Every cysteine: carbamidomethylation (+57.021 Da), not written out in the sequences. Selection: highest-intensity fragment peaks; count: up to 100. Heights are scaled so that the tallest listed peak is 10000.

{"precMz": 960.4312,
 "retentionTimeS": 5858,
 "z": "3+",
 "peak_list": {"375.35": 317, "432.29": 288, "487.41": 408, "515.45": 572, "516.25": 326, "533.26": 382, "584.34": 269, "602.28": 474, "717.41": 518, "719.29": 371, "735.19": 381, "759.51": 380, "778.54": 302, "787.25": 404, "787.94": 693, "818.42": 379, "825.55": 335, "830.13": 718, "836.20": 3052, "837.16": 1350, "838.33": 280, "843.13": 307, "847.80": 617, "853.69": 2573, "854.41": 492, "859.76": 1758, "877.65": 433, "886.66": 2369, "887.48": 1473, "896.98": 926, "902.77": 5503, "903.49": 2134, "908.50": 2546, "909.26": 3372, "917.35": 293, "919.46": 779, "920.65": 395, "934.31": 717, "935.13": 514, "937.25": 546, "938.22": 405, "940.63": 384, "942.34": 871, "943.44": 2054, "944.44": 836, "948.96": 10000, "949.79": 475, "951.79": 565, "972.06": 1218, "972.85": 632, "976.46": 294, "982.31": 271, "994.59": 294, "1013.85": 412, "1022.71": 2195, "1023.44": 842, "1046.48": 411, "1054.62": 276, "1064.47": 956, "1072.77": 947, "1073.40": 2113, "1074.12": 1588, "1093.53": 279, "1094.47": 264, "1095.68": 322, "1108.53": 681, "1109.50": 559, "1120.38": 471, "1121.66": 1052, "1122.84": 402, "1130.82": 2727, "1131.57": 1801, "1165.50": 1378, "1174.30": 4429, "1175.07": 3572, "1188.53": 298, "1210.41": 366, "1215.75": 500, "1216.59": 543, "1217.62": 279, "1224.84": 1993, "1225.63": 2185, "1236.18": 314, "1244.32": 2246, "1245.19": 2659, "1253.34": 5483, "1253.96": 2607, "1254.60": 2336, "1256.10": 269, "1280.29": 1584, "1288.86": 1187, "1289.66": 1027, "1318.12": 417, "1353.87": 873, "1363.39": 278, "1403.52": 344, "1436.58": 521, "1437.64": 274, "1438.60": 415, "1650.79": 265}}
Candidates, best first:
- GVFAGTSDTTGNTPHPMDCTDMVIGAAR (98%)
PTMs: only the fixed ones
Monoisotopic mass: 2878.2684 Da
Error: +1.2 ppm
Intensity explained: 36%
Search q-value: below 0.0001
Precursor neutral mass: 2878.272 Da
Order not shown by the fragments: G1-V2, T13-H15, P16-D18, C19-V23, G25-R28
Ion assignments:
b4 375.35
b5 432.29
y5 487.41
b6 533.26
b7-H2O 602.28
b8 735.19
b9-H2O 818.42
y25 3+ 859.76
y16 2+ 886.66
y26 3+ 908.50
b10-H2O 919.46
b10-H2O isotope 920.65
y17 2+ 943.44
y18 2+ 972.06
b11-H2O 976.46
b11 994.59
y19 2+ 1022.71
y20-NH3 2+ or y20-H2O 2+ 1064.47
y20 2+ or b21-H2O 2+ 1072.77
y10 1093.53
b12 1108.53
b12 isotope 1109.50
y21-H2O 2+ 1121.66
y21 2+ 1130.82
y22-NH3 2+ or y22-H2O 2+ 1165.50
y22 2+ 1174.30
y23 2+ 1224.84
y24 2+ 1253.34
b24 2+ 1253.96
y25 2+ 1288.86
y13 1436.58
y13 isotope 1437.64

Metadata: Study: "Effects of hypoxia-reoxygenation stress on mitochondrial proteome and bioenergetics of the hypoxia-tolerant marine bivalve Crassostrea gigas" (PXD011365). organism=Magallana gigas. The sample: material: gill mitochondria; extract: phosphoprotein-enriched mitochondrial proteins. Cleavage enzyme: trypsin. Peptides were fragmented with CID. Fragment m/z values are accurate only to about 0.5.